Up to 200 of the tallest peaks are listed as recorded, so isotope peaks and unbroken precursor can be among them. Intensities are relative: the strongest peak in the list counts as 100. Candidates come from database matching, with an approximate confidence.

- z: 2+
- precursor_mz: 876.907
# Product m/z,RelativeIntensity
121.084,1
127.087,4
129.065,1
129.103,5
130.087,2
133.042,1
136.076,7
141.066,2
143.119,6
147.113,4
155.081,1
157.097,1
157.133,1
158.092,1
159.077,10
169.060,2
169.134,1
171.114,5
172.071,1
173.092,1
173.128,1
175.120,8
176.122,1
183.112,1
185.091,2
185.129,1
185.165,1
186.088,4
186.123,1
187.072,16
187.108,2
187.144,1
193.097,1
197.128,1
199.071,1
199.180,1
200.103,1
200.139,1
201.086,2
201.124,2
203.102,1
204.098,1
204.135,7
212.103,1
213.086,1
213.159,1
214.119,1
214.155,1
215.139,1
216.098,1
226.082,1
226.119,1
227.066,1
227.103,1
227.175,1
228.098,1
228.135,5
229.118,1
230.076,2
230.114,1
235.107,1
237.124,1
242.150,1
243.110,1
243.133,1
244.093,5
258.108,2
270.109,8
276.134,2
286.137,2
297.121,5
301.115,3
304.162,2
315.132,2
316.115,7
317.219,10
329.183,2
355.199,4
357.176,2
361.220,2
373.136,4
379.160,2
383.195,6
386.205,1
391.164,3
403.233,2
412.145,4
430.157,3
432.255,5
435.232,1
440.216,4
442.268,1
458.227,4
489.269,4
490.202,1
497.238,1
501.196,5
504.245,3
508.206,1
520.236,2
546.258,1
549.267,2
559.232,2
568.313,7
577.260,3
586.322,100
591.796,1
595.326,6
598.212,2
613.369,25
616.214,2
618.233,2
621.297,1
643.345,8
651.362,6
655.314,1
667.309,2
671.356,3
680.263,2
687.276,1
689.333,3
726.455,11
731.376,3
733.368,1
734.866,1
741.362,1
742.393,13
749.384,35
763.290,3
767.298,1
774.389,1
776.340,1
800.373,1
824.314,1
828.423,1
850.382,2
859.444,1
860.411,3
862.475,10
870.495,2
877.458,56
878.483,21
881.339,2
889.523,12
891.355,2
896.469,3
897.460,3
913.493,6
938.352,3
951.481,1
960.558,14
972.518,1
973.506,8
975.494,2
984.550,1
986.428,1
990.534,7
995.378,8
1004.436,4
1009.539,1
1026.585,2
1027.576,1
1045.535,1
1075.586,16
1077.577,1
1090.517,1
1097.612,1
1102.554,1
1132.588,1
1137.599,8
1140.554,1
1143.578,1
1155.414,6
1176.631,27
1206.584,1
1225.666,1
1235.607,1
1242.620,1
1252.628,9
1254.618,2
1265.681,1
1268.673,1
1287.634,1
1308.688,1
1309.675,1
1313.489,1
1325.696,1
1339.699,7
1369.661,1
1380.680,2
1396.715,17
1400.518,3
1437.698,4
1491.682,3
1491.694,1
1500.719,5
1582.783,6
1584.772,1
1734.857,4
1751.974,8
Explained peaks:
ion	m/z
int(PG-CO)	127.087
y1-H2O	129.103
y1-NH3	130.087
Y immonium	136.076
int(LG-CO)	143.119
y1	147.113
int(PG)	155.081
int(GQ-CO)	158.092
a2	159.077
b2-H2O	169.060
int(LG)	171.114
int(AE-CO)	173.092
int(GQ)	186.088
y2-H2O	186.123
b2	187.072
y2-NH3	187.108
int(AE)	201.086
int(DL-CO)	201.124
y2	204.135
int(QL-CO)	214.155
int(QD-CO)	216.098
int(DL)	229.118
int(QL)	242.150
int(QD)	244.093
int(AEG)	258.108
int(PGD)	270.109
int(FQ)	276.134
int(EGQ-H2O)	297.121
int(GQD)	301.115
int(EGQ)	315.132
b3	316.115
y3	317.219
b4	373.136
int(PGDL)	383.195
int(QDF)	391.164
int(EGQD)	430.157
int(PGDLG)	440.216
y5	489.269
b5	501.196
int(DFQL)	504.245
y6-H2O	568.313
y6	586.322
b6-H2O	598.212
y7-H2O	731.376
y7	749.384
b7	763.290
y8	862.475
b8	891.355
y9-H2O	972.518
y9-NH3	973.506
b9-H2O	986.428
y9	990.534
b9	1004.436
y10	1137.599
y11-NH3	1235.607
y11	1252.628
y12	1380.680
y13	1437.698
Shortlist:
  DAEGQDFQLYPGDLGK: 99%
Elemental formula: C77H113N19O28
Monoisotopic mass: 1751.8002 Da
Matched intensity: 44%
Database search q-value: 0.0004
Stretches of unproven order: D1-A2, G12-D13

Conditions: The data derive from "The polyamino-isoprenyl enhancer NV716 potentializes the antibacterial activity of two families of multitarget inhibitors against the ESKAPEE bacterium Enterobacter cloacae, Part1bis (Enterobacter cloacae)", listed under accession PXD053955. Origin (species): Enterobacter cloacae. Conditions of this sample: strain: ATCC 23355; material: cell lysate; extract: streptavidin enrichment of click-labelled proteins. Protease for the digest: trypsin. The instrument used was Q Exactive Plus. Fragments with a clear isotope pattern were recalculated as singly charged ions.